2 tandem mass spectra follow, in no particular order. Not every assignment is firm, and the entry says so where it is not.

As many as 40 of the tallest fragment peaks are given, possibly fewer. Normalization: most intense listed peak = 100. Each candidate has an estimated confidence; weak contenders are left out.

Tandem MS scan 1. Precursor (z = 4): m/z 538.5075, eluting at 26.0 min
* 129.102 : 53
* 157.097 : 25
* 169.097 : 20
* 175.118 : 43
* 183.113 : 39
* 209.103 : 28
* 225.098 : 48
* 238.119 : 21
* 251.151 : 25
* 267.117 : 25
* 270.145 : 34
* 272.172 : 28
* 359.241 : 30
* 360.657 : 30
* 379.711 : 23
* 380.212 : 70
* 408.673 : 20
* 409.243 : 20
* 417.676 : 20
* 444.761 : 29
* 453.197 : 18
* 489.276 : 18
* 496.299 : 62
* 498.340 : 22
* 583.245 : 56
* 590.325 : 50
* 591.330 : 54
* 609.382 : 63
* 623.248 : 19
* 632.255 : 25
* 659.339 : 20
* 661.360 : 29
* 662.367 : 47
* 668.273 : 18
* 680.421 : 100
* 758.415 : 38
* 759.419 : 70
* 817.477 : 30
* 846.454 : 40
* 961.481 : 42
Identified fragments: 175.118 y1 +R, 359.241 y3 +LA, 496.299 y4 +H, 609.382 y5 +L, 680.421 y6 +A, 817.477 y7 +H, 409.243 y7 2+, 444.761 y8 2+ +A, 659.339 y12 2+, 225.098 b2 +HS, 583.245 b6, 360.657 b7 2+ +H, 417.676 b8 2+ +N, 453.197 b9 2+ +A, 632.255 b12 2+ +END, 408.673 b8-H2O 2+, 623.248 b12-H2O 2+, 129.102 int. GV-CO, 157.097 int. GV, 209.103 int. AH, 251.151 int. LH
Candidates: {"HSGVSDHNAENDAHALHLAR": "moderate, 75%"}

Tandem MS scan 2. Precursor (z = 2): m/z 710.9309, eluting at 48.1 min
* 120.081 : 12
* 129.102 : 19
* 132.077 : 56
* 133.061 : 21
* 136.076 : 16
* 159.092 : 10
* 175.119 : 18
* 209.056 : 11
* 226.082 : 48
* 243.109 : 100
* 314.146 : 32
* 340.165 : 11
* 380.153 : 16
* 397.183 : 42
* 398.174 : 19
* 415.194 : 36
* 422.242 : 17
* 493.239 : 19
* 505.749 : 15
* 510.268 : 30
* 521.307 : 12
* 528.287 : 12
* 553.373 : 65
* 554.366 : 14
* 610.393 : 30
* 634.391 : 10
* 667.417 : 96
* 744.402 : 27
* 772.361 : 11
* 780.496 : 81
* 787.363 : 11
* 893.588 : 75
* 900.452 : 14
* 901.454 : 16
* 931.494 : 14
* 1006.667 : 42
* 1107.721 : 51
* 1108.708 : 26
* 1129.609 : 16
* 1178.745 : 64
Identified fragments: 553.373 y5, 610.393 y6 +G, 667.417 y7 +G, 780.496 y8 +L, 893.588 y9 +L, 1006.667 y10 +I, 1107.721 y11 +T, 554.366 y11 2+, 1178.745 y12 +A, 243.109 b2 +NQ, 314.146 b3 +A, 415.194 b4 +T, 528.287 b5 +I, 129.102 y1-H2O, 226.082 b2-NH3, 397.183 b4-H2O, 398.174 b4-NH3, 510.268 b5-H2O
Candidates: {"NQATILLGGPPLVK": "moderate, 75%"}

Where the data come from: The study covers Legionella pneumophila subsp. pneumophila and Legionella pneumophila subsp. pneumophila str. Philadelphia 1. Experimental condition: strain: Philadelphia 1 (ATCC 33152); extract: StrepXT affinity purification, SDS-PAGE gel band. The proteins underwent trypsin digestion. The mass spectrometer was Orbitrap Exploris 240.